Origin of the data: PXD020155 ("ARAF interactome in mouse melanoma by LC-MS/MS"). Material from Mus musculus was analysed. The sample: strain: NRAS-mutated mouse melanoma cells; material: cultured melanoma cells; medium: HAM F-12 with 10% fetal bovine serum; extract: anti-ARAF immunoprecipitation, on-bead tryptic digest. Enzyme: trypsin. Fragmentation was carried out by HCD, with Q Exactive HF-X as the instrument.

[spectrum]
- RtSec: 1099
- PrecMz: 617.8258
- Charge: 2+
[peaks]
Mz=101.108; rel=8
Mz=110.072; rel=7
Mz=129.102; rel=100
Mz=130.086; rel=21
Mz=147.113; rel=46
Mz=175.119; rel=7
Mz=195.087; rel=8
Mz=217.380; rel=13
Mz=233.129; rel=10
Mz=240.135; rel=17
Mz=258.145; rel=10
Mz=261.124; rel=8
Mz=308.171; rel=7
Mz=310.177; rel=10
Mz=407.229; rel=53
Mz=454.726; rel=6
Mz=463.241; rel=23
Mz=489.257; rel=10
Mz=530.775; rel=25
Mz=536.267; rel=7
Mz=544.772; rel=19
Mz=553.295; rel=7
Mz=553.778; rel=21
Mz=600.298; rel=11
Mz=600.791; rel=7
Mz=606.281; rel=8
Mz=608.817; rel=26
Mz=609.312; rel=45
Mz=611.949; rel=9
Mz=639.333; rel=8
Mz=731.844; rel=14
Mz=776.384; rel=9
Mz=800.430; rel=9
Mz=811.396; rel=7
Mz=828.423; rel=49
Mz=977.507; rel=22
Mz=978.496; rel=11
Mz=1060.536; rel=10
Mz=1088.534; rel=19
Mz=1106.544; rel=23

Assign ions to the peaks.
147.113	y1
310.177	y2
407.229	y3
536.267	y4
977.507	y8
489.257	y8^2
1106.544	y9
553.778	y9^2
258.145	b2
828.423	b7
463.241	b8^2
1088.534	b9
544.772	b9^2
129.102	y1-H2O
130.086	y1-NH3
240.135	b2-H2O
811.396	b7-NH3
454.726	b8-NH3^2
101.108	a1
800.430	a7
1060.536	a9
608.817	p-H2O^2
609.312	p-NH3^2
233.129	int PY-CO
261.124	int PY

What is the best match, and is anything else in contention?
KEGERVEPYK - confident